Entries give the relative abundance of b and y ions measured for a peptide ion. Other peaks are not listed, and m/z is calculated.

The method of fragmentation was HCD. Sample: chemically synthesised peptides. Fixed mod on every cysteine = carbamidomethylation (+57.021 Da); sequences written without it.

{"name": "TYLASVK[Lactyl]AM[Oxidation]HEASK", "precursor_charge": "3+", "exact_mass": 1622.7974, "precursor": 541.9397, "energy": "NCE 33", "peak_list": {"147.113": [52, "y1"], "234.145": [28, "y2"], "265.118": [100, "b2"], "305.182": [21, "y3"], "378.202": [15, "b3"], "434.225": [16, "y4"], "495.240": [36, "y8(2+)"], "544.774": [27, "y9(2+)"], "571.283": [33, "y5"], "588.290": [69, "y10(2+)"], "623.808": [82, "y11(2+)"], "680.350": [66, "y12(2+)"], "718.319": [22, "y6"], "789.356": [69, "y7"], "989.472": [59, "y8"], "1088.541": [11, "y9"], "1175.573": [18, "y10"], "1246.610": [5, "y11"]}}

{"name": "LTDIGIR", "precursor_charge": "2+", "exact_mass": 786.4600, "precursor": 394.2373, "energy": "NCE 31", "peak_list": {"175.119": [13, "y1"], "215.139": [32, "b2"], "287.171": [5, "y5(2+)"], "288.203": [100, "y2"], "330.166": [2, "b3"], "337.695": [1, "y6(2+)"], "345.224": [1, "y3"], "443.250": [1, "b4"], "458.309": [2, "y4"], "500.271": [1, "b5"], "573.336": [85, "y5"], "674.383": [62, "y6"]}}

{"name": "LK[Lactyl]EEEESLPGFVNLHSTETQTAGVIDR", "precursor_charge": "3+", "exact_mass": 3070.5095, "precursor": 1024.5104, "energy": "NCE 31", "peak_list": {"175.119": [25, "y1"], "280.164": [2, "y5(2+)"], "314.207": [52, "b2"], "403.230": [3, "y3"], "443.250": [32, "b3"], "459.209": [5, "b7(2+)"], "545.280": [3, "y10(2+)"], "559.320": [1, "y5"], "564.277": [3, "b9(2+)"], "572.293": [7, "b4"], "630.357": [3, "y6"], "639.320": [1, "y12(2+)"], "701.335": [6, "b5"], "707.850": [7, "y13(2+)"], "731.405": [2, "y7"], "764.392": [2, "y14(2+)"], "821.413": [3, "y15(2+)"], "830.378": [7, "b6"], "870.947": [3, "y16(2+)"], "917.410": [3, "b7"], "944.482": [8, "y17(2+)"], "960.511": [11, "y9"], "991.989": [13, "b17(2+)"], "1021.519": [100, "y19(2+)"], "1030.494": [3, "b8"], "1056.510": [4, "b18(2+)"], "1078.061": [14, "y20(2+)"], "1089.553": [6, "y10"], "1121.577": [23, "y21(2+)"], "1184.568": [2, "b10"], "1186.098": [16, "y22(2+)"], "1190.601": [4, "y11"], "1221.587": [5, "b21(2+)"], "1250.619": [6, "y23(2+)"], "1277.633": [14, "y12"], "1315.141": [20, "y24(2+)"], "1379.662": [15, "y25(2+)"], "1391.693": [7, "b25(2+)"], "1527.776": [1, "y14"]}}

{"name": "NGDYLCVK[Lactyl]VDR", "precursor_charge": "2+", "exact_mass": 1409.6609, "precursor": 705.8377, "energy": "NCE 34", "peak_list": {"172.072": [96, "b2"], "175.119": [92, "y1"], "287.099": [100, "b3"], "290.146": [27, "y2"], "389.214": [33, "y3"], "450.162": [24, "b4"], "589.330": [79, "y4"], "688.399": [67, "y5"], "1296.625": [36, "y10"]}}

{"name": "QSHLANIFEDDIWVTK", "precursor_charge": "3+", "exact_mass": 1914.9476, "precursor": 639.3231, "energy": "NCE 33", "peak_list": {"147.113": [39, "y1"], "216.098": [100, "b2"], "248.160": [16, "y2"], "466.241": [11, "b4"], "537.278": [33, "b5"], "578.275": [25, "b10(2+)"], "646.392": [11, "y5"], "651.321": [13, "b6"], "764.405": [14, "b7"], "885.428": [64, "b15(2+)"], "911.473": [10, "b8"], "1005.489": [37, "y8"], "1040.516": [11, "b9"], "1152.557": [14, "y9"]}}

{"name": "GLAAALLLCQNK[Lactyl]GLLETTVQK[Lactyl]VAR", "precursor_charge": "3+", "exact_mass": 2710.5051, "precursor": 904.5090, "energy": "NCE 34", "peak_list": {"171.113": [29, "b2"], "175.119": [48, "y1"], "242.150": [36, "b3"], "246.156": [38, "y2"], "313.187": [21, "b4"], "345.224": [28, "y3"], "384.224": [41, "b5"], "497.308": [52, "b6"], "545.341": [30, "y4"], "610.392": [32, "b7"], "673.399": [56, "y5"], "723.476": [19, "b8"], "772.468": [55, "y6"], "873.515": [51, "y7"], "974.563": [96, "y8"], "1084.093": [13, "b20(2+)"], "1103.605": [100, "y9"], "1216.690": [69, "y10"], "1329.774": [14, "y11"], "1386.795": [54, "y12"], "1586.911": [13, "y13"]}}

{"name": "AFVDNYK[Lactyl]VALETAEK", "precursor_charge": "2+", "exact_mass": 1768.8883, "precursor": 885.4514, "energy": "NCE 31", "peak_list": {"147.113": [100, "y1"], "219.113": [65, "b2"], "276.155": [10, "y2"], "318.181": [8, "b3"], "347.193": [33, "y3"], "381.206": [5, "y7(2+)"], "433.208": [7, "b4"], "448.240": [18, "y4"], "530.798": [3, "y9(2+)"], "540.772": [4, "b9(2+)"], "547.251": [8, "b5"], "577.283": [27, "y5"], "612.330": [25, "y10(2+)"], "690.367": [34, "y6"], "712.359": [5, "b12(2+)"], "761.404": [57, "y7"], "860.472": [58, "y8"], "910.430": [6, "b7"], "1009.499": [6, "b8"], "1060.589": [32, "y9"], "1080.536": [8, "b9"], "1223.652": [15, "y10"], "1337.695": [15, "y11"], "1452.722": [14, "y12"]}}

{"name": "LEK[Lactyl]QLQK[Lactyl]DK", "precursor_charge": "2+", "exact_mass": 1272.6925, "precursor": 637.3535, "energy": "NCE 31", "peak_list": {"147.113": [30, "y1"], "243.134": [47, "b2"], "262.140": [34, "y2"], "352.203": [2, "y5(2+)"], "416.232": [7, "y6(2+)"], "443.250": [51, "b3"], "462.256": [61, "y3"], "516.290": [49, "y7(2+)"], "571.309": [13, "b4"], "590.314": [46, "y4"], "684.393": [6, "b5"], "703.398": [91, "y5"], "812.451": [5, "b6"], "831.457": [69, "y6"], "1031.573": [100, "y7"], "1127.594": [4, "b8"], "1160.616": [31, "y8"]}}

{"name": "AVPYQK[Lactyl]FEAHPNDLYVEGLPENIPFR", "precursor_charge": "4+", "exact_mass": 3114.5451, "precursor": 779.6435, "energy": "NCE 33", "peak_list": {"171.113": [6, "b2"], "175.119": [12, "y1"], "268.166": [1, "b3"], "322.187": [3, "y2"], "419.240": [19, "y3"], "436.735": [38, "y7(2+)"], "532.324": [5, "y4"], "559.287": [2, "b5"], "646.367": [20, "y5"], "737.367": [2, "y19(3+)"], "775.410": [12, "y6"], "785.370": [1, "b13(2+)"], "786.390": [4, "y20(3+)"], "841.912": [3, "b14(2+)"], "872.462": [100, "y7"], "923.444": [2, "b15(2+)"], "985.547": [3, "y8"], "1037.500": [2, "b17(2+)"], "1042.568": [9, "y9"], "1171.611": [5, "y10"], "1270.679": [2, "y11"]}}

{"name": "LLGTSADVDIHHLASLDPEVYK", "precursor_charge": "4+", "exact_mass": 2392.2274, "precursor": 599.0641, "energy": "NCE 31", "peak_list": {"147.113": [40, "y1"], "227.175": [47, "b2"], "284.197": [3, "b3"], "310.176": [37, "y2"], "318.174": [46, "y5(2+)"], "375.687": [1, "y6(2+)"], "409.245": [20, "y3"], "472.277": [13, "b5"], "538.287": [5, "y4"], "546.282": [28, "y14(3+)"], "579.305": [17, "y15(3+)"], "630.323": [3, "b12(2+)"], "635.340": [100, "y5"], "636.335": [45, "y11(2+)"], "641.327": [5, "y17(3+)"], "658.341": [14, "b7"], "670.337": [7, "y18(3+)"], "704.020": [5, "y19(3+)"], "704.865": [5, "y12(2+)"], "750.367": [20, "y6"], "761.407": [2, "y13(2+)"], "818.920": [37, "y14(2+)"], "868.454": [23, "y15(2+)"], "872.436": [2, "b9"], "925.968": [19, "y16(2+)"], "950.483": [20, "y8"], "961.486": [36, "y17(2+)"], "1005.002": [30, "y18(2+)"], "1021.520": [22, "y9"], "1042.537": [2, "b20(2+)"], "1134.604": [13, "y10"], "1259.638": [2, "b12"], "1271.663": [10, "y11"], "1521.806": [1, "y13"]}}

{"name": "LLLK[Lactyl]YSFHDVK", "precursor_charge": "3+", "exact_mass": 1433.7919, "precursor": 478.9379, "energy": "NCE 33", "peak_list": {"147.113": [49, "y1"], "227.175": [69, "b2"], "246.181": [46, "y2"], "498.267": [29, "y4"], "548.277": [17, "y8(2+)"], "604.819": [13, "y9(2+)"], "645.336": [12, "y5"], "661.361": [20, "y10(2+)"], "732.367": [58, "y6"], "895.431": [100, "y7"], "1095.547": [43, "y8"]}}

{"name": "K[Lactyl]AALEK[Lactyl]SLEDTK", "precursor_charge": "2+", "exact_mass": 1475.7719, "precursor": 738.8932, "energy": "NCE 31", "peak_list": {"147.113": [48, "y1"], "248.160": [42, "y2"], "272.160": [77, "b2"], "343.198": [100, "b3"], "363.187": [25, "y3"], "436.740": [3, "b7(2+)"], "456.282": [6, "b4"], "492.230": [20, "y4"], "493.282": [2, "b8(2+)"], "511.256": [1, "y8(2+)"], "585.324": [8, "b5"], "605.314": [12, "y5"], "692.346": [27, "y6"], "785.440": [1, "b6"], "892.462": [35, "y7"], "1021.505": [44, "y8"], "1134.589": [38, "y9"], "1205.626": [63, "y10"], "1229.626": [5, "b10"], "1276.663": [12, "y11"]}}

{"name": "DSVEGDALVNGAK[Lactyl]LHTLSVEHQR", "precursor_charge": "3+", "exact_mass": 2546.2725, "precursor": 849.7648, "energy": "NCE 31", "peak_list": {"175.119": [100, "y1"], "203.066": [25, "b2"], "302.135": [21, "b3"], "303.178": [15, "y2"], "378.193": [4, "y6(2+)"], "488.199": [5, "b5"], "553.789": [4, "y9(2+)"], "569.279": [15, "y4"], "610.331": [9, "y10(2+)"], "664.820": [2, "b13(2+)"], "668.347": [20, "y5"], "674.263": [38, "b7"], "710.389": [21, "y11(2+)"], "745.907": [6, "y12(2+)"], "755.379": [24, "y6"], "774.418": [17, "y13(2+)"], "831.440": [39, "y14(2+)"], "868.464": [17, "y7"], "880.974": [94, "y15(2+)"], "886.415": [3, "b9"], "937.516": [37, "y16(2+)"], "940.473": [5, "b18(2+)"], "969.511": [25, "y8"], "973.034": [32, "y17(2+)"], "1057.480": [6, "b11"], "1059.059": [85, "y19(2+)"], "1106.570": [50, "y9"], "1123.580": [49, "y20(2+)"], "1173.114": [12, "y21(2+)"], "1219.654": [29, "y10"]}}

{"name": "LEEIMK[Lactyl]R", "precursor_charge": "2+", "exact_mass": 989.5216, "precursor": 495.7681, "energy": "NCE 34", "peak_list": {"175.119": [36, "y1"], "243.134": [37, "b2"], "310.183": [2, "y4(2+)"], "372.177": [10, "b3"], "375.235": [15, "y2"], "506.276": [42, "y3"], "619.360": [43, "y4"], "748.402": [100, "y5"], "877.445": [45, "y6"]}}